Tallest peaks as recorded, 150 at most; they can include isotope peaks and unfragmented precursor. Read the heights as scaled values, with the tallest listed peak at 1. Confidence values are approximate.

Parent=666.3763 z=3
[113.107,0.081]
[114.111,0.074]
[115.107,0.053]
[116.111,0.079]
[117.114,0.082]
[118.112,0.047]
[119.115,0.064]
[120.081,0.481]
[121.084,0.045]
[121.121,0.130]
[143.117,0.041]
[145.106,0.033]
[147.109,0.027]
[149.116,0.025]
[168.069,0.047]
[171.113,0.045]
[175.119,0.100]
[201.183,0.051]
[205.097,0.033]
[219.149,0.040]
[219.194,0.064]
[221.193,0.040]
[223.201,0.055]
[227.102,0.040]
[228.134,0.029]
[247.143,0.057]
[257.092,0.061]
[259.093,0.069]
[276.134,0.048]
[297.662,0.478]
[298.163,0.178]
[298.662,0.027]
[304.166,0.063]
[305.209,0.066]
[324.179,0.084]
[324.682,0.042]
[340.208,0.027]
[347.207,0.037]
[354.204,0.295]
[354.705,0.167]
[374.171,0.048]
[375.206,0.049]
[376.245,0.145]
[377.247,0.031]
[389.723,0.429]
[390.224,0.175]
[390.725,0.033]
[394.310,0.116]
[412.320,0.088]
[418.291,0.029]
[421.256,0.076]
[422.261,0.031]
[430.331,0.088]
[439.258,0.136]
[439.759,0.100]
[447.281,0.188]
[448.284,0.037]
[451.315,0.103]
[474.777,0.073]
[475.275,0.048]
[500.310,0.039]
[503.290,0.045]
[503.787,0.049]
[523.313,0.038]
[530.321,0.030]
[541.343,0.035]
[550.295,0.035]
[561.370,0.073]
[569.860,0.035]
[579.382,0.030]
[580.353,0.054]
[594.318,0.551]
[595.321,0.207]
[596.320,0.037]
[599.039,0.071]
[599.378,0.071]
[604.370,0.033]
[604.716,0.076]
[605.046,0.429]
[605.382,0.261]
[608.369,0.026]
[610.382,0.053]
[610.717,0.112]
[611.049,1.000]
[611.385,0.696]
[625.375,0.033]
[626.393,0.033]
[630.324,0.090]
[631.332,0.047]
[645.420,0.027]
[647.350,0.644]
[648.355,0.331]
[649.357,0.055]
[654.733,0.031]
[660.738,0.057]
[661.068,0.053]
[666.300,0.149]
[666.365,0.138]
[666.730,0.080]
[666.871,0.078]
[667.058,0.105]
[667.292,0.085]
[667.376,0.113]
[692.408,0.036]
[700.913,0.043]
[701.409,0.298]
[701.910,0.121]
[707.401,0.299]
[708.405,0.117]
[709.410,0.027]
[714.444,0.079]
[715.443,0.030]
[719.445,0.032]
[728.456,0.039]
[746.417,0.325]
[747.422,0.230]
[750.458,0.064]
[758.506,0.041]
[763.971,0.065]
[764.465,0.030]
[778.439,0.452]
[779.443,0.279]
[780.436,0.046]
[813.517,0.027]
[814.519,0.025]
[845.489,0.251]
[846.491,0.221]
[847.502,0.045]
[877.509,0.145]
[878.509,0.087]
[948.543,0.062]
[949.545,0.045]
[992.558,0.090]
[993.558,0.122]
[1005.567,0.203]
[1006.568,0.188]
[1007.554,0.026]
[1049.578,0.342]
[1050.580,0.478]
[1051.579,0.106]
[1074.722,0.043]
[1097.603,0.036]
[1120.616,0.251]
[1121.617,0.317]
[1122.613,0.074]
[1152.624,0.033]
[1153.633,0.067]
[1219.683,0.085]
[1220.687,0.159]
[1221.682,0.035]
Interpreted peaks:
mz,ion
647.35,y5
594.32,b3
778.44,b5
1049.58,y9
648.36,y5 iso1
746.42,y6
1121.62,y10 iso1
707.40,b4
779.44,b5 iso1
1120.62,y10
845.49,y7
747.42,y6 iso1
846.49,y7 iso1
595.32,b3 iso1
1005.57,b8
447.28,b2
1006.57,b8 iso1
877.51,b6
376.25,b1
121.12,reporter ion
708.41,b4 iso1
175.12,y1
630.32,y5-NH3
992.56,y8
878.51,b6 iso1
1219.68,y11
324.18,y5²⁺
117.11,reporter ion
113.11,reporter ion
116.11,reporter ion
714.44,b5-CH4SO
421.26,y3
1122.61,y10 iso2
114.11,reporter ion
305.21,tag ion
119.12,reporter ion
304.17,internal GFV
948.54,b7
649.36,y5 iso2
115.11,reporter ion
276.13,internal AGF
374.17,internal PEF
631.33,y5-NH3 iso1
118.11,reporter ion
847.50,y7 iso2
949.55,b7 iso1
324.68,y5²⁺ iso1
448.28,b2 iso1
596.32,b3 iso2
550.30,y4
1152.62,b9
377.25,b1 iso1
422.26,y3 iso1
530.32,b3-CH4SO
715.44,b5-CH4SO iso1
228.13,internal VAG
709.41,b4 iso2
Interpretation: (itraq8)-AAM(ox)LAVAGFVVPEFVR
Chance of being right: 99%
Other candidates: none in contention
Theoretical neutral mass: 1996.1123 Da | Bond coverage: 14 of 15 | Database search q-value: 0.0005 | Organism: Phaeodactylum tricornutum | Neutral mass: 1996.107 Da | Residues the ladder does not order: F14-V15

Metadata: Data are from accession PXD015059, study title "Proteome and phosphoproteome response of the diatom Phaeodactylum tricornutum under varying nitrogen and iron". The biological material was derived from Phaeodactylum tricornutum. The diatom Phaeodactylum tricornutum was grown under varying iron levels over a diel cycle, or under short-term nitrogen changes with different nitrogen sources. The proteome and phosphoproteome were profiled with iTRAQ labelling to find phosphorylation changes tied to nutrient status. Proteins were cut into peptides with trypsin. MS/MS acquired on LTQ Orbitrap Velos.